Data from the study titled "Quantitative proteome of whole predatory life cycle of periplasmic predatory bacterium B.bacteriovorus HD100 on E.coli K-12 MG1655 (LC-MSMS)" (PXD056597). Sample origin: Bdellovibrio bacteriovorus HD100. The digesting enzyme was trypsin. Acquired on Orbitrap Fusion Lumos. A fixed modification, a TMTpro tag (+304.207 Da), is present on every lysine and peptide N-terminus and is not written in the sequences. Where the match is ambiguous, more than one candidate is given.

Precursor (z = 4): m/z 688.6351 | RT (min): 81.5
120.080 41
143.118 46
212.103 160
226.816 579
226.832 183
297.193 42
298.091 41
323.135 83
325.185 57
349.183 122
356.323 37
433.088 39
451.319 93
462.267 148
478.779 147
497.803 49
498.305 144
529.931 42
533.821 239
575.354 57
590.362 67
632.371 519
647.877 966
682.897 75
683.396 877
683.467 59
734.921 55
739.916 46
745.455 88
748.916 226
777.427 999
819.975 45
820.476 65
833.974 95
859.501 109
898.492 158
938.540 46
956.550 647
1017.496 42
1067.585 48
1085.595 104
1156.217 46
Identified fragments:
y3 +SSR	349.183
y4 +I	462.267
y5 +L	575.354
y6 +G	632.371
y7 +I	745.455
y8 +N	859.501
y9 +P	956.550
y9²⁺	478.779
y10 +E	1085.595
b3²⁺ +EKE	498.305
b4²⁺ +A	533.821
b5²⁺ +L	590.362
b6²⁺ +D	647.877
b7²⁺ +A	683.396
b8²⁺ +M	748.916
b9²⁺ +G	777.427
b10²⁺ +I	833.974
b11²⁺ +E	898.492
y9-H2O	938.540
y10-H2O	1067.585
b8-H2O²⁺	739.916
internal PN	212.103
internal PNI	325.185
Best match: EKEALDAMGIEPNIGLISSR [near certain, 99%]
PTMs: only the fixed ones; Calculated mass: 2750.5134 Da; Backbone bonds with an ion: 15 of 19; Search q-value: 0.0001; Taxon: Bdellovibrio bacteriovorus; Precursor neutral mass: 2750.511 Da